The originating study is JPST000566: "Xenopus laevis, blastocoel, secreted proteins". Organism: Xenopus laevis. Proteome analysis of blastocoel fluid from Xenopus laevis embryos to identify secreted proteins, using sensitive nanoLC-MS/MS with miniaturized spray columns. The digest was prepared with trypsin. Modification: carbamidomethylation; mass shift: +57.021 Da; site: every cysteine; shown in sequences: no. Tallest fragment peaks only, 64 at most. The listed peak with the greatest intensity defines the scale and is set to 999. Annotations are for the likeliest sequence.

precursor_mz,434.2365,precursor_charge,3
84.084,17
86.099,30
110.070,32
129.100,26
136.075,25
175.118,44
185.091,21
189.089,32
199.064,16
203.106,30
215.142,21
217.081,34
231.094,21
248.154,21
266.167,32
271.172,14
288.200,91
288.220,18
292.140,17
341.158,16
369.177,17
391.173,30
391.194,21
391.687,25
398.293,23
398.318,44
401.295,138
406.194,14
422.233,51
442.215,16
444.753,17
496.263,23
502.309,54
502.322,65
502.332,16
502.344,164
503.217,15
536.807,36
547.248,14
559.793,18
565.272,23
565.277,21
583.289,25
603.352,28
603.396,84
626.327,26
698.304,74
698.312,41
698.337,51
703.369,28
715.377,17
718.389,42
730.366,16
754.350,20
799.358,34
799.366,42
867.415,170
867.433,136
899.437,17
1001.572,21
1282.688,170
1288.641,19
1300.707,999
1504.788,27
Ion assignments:
mz,ion
175.118,y1
288.200,y2
401.295,y3
502.332,y4
603.396,y5
718.389,y6
266.167,b2
496.263,b4
583.289,b5
292.140,b5++
698.312,b6
799.358,b7
271.172,y2-NH3
248.154,b2-H2O
565.272,b5-H2O
341.158,b6-NH3++
391.173,b7-H2O++
84.084,Imm-K-NH3
86.099,Imm-L/I
110.070,Imm-H
Sequences that fit: {"HKTESDTTLIR": "confident, 99%"}
PTMs: none
Calculated monoisotopic mass: 1299.6783 Da
Bonds covered: 8 of 10
Protein: T-complex protein 1 subunit zeta (cct6a.L, A0A1L8HG76)
Organism: Xenopus laevis
Neutral mass: 1299.688 Da
Residues whose order the peaks leave open: H1-K2, T3-E4